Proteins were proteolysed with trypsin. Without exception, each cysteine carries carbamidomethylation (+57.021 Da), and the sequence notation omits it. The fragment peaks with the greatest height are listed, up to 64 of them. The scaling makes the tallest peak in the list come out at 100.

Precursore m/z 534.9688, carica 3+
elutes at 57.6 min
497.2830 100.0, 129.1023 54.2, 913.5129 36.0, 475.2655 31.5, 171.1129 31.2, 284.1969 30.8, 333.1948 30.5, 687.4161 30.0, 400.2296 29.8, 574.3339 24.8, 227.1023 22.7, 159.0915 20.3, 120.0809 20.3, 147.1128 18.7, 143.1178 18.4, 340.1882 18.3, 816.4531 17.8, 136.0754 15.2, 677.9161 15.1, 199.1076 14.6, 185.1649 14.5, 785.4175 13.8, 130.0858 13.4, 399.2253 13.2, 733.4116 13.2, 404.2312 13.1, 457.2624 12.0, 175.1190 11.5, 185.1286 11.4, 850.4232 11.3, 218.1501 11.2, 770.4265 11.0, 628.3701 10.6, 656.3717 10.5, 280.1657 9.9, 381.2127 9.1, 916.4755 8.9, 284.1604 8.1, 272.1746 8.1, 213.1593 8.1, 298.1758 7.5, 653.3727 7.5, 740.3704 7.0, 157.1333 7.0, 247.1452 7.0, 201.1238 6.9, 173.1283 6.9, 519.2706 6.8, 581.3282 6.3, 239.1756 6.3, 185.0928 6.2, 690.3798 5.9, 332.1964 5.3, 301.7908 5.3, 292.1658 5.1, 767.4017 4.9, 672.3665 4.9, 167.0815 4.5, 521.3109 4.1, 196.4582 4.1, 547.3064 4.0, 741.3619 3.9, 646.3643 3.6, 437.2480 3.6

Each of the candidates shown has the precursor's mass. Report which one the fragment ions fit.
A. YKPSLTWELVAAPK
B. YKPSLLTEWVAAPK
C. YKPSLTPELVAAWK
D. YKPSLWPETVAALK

Answer: C

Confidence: 99%
Peak identities: 129.10: y1-H2O | 130.09: y1-NH3 | 136.08: imm Y | 147.11: y1 | 159.09: imm W | 280.17: internal PSL-H2O | 284.20: internal LVA | 292.17: b2 | 298.18: internal PSL | 333.19: y2 | 340.19: internal PEL | 399.23: internal PSLT | 404.23: y3 | 457.26: y8++ | 475.27: y4 | 574.33: y5 | 581.33: internal PELVAA | 656.37: y12++ | 672.37: b6-H2O | 687.42: y6 | 690.38: b6 | 816.45: y7 | 913.51: y8 | 916.48: b8